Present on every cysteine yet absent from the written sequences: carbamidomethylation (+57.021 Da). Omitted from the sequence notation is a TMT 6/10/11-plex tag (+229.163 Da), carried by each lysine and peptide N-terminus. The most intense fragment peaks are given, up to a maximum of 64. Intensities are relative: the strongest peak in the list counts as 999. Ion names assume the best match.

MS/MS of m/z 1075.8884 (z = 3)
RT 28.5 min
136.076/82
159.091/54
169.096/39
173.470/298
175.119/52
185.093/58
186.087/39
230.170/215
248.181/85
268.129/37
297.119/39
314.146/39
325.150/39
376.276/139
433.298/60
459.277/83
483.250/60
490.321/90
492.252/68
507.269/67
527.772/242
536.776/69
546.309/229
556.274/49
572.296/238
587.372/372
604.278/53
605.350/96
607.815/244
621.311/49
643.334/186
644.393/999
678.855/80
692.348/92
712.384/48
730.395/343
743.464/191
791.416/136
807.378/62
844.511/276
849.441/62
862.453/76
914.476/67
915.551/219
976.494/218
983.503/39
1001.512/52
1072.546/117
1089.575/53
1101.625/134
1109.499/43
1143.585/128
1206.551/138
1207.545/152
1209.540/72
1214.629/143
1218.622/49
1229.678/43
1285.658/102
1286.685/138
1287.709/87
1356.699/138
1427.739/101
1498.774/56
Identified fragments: 376.276: y1 +K, 433.298: y2 +G, 490.321: y3 +G, 587.372: y4 +P, 644.393: y5 +G, 743.464: y6 +V, 844.511: y7 +T, 915.551: y8 +A, 1101.625: y9 +W, 1229.678: y11 +GA, 459.277: b3 +GTA, 546.309: b4 +S, 730.395: b6 +PS, 914.476: b8 +PS, 1001.512: b9 +S, 1072.546: b10 +A, 1143.585: b11 +A, 1214.629: b12 +A, 1285.658: b13 +A, 1356.699: b14 +A, 1427.739: b15 +A, 1498.774: b16 +A, 791.416: y15-H2O(2+), 712.384: b6-H2O, 983.503: b9-H2O, 185.093: internal SP, 186.087: internal AN, 314.146: internal QAN, 159.091: W immonium, 230.170: tag ion
Top hit: GTASPSPSSAAAAAAAQANQGGAWATVGPGGK (90%)
Elemental formula: C132[13C]8H223N39[15N]2O46 | Monoisotopic mass: 3224.6580 Da | Precursor error: -4.5 ppm | Cleavages seen: 22 of 31 | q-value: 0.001 | Source protein: GYF domain-containing protein (CTHT_0064880, G0SG34) | Protein positions: 1309-1340 | Neutral mass: 3224.643 Da | Order taken from the database: G1-A3, P5-S6, P7-S8, Q17-G21, G22-A23

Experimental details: The sample is from Thermochaetoides thermophila. Sample details: strain: CGMCC 3.17990; material: mycelium; medium: CCM medium; time: 3 days growth; temperature: 30, 50 and 55 °C mixed in one TMT set; fraction: 4. Proteins were digested with trypsin. The fragmentation method was HCD, and the measurements were made on Q Exactive Plus.